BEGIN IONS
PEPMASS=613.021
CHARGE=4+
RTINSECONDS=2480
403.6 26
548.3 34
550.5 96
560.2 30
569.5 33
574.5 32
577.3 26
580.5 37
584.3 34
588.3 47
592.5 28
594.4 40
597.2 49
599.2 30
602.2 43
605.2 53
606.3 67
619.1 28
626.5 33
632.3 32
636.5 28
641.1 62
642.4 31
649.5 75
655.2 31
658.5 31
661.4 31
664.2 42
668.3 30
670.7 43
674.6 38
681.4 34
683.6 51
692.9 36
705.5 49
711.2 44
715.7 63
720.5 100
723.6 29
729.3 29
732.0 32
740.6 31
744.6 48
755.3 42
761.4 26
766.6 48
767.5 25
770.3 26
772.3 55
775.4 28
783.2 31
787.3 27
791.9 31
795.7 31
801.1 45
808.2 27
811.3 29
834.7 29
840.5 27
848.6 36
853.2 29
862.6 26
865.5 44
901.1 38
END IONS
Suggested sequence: NAGKSQHNEDQAC[+57.0215]C[+57.0215]EAVFVER - confident
Modified residues: carbamidomethylation on C13 and carbamidomethylation on C14
Chemical formula: C98H153N33O37S2
Monoisotopic mass: 2448.0547 Da
Share of listed intensity explained: 21%
Protein's organism: Pogona vitticeps
Precursor neutral mass: 2448.055 Da
Interpreted peaks: 403.6 (y3+); 550.5 (y4+); 641.1 (b12++); 649.5 (y5+); 720.5 (y6+); 723.6 (b7+); 801.1 (b14++); 865.5 (b15++); 901.1 (b16++)

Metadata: Organism: Pogona vitticeps. Proteins were digested with trypsin. The data come from Orbitrap Fusion Lumos. The fragment scans are low resolution (about ±0.5 m/z).